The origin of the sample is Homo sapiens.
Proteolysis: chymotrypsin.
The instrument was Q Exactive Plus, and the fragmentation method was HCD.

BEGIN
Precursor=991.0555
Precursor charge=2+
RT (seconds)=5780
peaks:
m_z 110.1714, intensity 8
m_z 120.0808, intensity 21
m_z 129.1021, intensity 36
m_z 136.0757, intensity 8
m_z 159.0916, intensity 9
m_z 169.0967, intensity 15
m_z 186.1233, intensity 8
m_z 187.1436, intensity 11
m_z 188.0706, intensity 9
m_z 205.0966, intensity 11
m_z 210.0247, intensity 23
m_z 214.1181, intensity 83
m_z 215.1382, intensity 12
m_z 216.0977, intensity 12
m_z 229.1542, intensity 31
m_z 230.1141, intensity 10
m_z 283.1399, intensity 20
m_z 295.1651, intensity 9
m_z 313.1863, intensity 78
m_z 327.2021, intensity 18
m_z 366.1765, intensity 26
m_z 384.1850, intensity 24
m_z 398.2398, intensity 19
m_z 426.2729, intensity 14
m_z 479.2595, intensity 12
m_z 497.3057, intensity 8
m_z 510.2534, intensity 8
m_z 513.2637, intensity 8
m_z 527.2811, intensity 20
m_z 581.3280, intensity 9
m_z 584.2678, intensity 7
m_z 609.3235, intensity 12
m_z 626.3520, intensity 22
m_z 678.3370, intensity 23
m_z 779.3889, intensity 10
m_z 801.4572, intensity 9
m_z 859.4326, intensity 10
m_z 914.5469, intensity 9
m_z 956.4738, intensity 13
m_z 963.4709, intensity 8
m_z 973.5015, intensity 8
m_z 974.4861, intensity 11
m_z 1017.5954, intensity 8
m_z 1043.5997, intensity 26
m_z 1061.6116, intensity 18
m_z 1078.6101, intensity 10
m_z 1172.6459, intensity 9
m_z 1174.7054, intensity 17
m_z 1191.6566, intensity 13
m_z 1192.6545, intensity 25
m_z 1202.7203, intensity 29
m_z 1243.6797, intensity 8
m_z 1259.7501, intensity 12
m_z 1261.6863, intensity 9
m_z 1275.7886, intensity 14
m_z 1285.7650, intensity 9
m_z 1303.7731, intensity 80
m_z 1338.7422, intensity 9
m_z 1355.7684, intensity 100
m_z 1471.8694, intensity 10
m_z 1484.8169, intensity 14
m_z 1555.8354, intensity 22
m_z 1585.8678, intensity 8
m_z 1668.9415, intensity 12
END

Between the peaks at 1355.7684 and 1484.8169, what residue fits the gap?
Observed difference: 129.0485. Matching residue: glutamate (E). Residue mass: 129.0426.

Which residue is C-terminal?
Y, that is, tyrosine.

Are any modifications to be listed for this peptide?
None to report.

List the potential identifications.
VNVLAEPPRILTPANTLY
Confidence: 0.99
Runners-up: none in contention

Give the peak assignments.
| m/z | ion |
|---|---|
| 136.08 | imm Y |
| 169.10 | int PA |
| 186.12 | a2 |
| 187.14 | int LT-28 |
| 214.12 | b2 |
| 215.14 | int LT |
| 216.10 | int NT |
| 283.14 | int PAN |
| 295.17 | y2 |
| 313.19 | b3 |
| 327.20 | int NVL |
| 384.19 | int TPAN |
| 398.24 | int NVLA |
| 426.27 | b4 |
| 497.31 | b5 |
| 510.25 | y4 |
| 581.33 | y10^2 |
| 609.32 | b6-17 |
| 626.35 | b6 |
| 678.34 | y6 |
| 779.39 | y7 |
| 1202.72 | b11 |
| 1285.77 | b12-18 |
| 1303.77 | b12 |
| 1338.74 | y12-17 |
| 1355.77 | y12 |
| 1471.87 | b14 |
| 1484.82 | y13 |
| 1555.84 | y14 |
| 1668.94 | y15 |

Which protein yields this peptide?
Neuronal cell adhesion molecule (NRCAM, Q92823), residues 447 to 464.

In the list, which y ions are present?
y2, y4, y6, y7, y10, y12, y13, y14 and y15.

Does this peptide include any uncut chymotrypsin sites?
Missed cleavages: 3; C-terminal to L4, L11 and L17.